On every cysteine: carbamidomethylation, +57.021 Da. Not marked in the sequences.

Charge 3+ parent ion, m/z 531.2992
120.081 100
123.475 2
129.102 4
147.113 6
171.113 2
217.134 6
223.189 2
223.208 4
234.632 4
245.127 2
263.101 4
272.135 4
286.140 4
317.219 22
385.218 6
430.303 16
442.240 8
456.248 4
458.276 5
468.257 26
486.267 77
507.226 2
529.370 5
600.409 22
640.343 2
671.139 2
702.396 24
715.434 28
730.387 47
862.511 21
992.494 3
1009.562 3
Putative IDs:
* RDLTPFFDAVIGLK: 0.99
Modifications: none | Molecular formula: C75H118N18O20 | Monoisotopic mass: 1590.8770 Da | Matched intensity: 95% | Bonds covered: 11 of 13 | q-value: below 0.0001 | Protein: 5'-deoxynucleotidase (NVIE_014010, A0A060HQ12) | Position in protein: 4-17 | Organism: Nitrososphaera viennensis | Order not fixed by the main ion series: R1-D2, G12-L13
Peaks accounted for: 147.113: y_1, 317.219: y_3, 430.303: y_4, 529.370: y_5, 600.409: y_6, 715.434: y_7, 862.511: y_8, 1009.562: y_9, 272.135: b_2, 385.218: b_3, 486.267: b_4, 730.387: b_6, 992.494: b_8, 129.102: y_1-H2O, 468.257: b_4-H2O, 234.632: b_4-H2O++, 458.276: a_4, 702.396: a_6, 171.113: internal AV, 217.134: internal PF-CO, 245.127: internal PF, 263.101: internal FD, 286.140: internal DAV, 507.226: internal PFFD, 120.081: imm F

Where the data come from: The sample under study is from Nitrososphaera viennensis EN76. Conditions of this sample: strain: EN76; material: cells; treatment: copper limitation (TETA chelator); time: 13 days; extract: TRIzol protein extract. Digestion was done with trypsin. Recorded on Q Exactive Plus. Where isotope peaks gave a fragment's charge, it was converted to its singly charged m/z.